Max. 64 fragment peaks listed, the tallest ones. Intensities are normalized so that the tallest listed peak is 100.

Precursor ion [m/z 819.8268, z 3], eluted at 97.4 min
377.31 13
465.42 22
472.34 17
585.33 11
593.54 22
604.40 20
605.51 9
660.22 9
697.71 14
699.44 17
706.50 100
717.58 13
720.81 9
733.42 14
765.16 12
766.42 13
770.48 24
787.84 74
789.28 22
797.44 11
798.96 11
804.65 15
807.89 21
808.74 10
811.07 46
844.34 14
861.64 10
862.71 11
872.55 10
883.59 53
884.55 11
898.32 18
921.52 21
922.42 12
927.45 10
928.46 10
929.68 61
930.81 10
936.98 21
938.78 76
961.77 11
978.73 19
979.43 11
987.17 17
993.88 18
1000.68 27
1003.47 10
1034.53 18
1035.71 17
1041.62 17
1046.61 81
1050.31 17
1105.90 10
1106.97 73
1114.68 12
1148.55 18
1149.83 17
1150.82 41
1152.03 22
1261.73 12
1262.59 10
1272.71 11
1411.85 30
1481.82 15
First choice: (tmt)-ELINALYPEGQAPVK(tmt)K(tmt) (very strong)
Chemical formula: C105[13C]12H192N23[15N]3O30
Calculated monoisotopic mass: 2456.4611 Da
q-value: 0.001
Taxon: Homo sapiens
Cleavage: one end was not made by the enzyme
Assignments: y4²⁺ or y9-H2O³⁺ at 465.42; b2 at 472.34; b3 at 585.33; y7²⁺ at 593.54; b4 at 699.44; y9²⁺ at 706.50; y2 at 733.42; b12²⁺ at 765.16; b5 at 770.48; y10²⁺ at 787.84; b13-H2O²⁺ at 804.65; b6 at 883.59; b6+i at 884.55; y4 at 929.68; y4+i at 930.81; y13²⁺ at 936.98; y14²⁺ at 993.88; y5 at 1000.68; b7 at 1046.61; y15²⁺ at 1050.31; b9 at 1272.71; y9 at 1411.85

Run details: Sampled organism(s): Homo sapiens. Sample details: fraction: 2. The digestion used trypsin. Instrument: Orbitrap Fusion Lumos; fragmentation: CID. Fragments were measured at unit resolution, so match them within 0.5 m/z.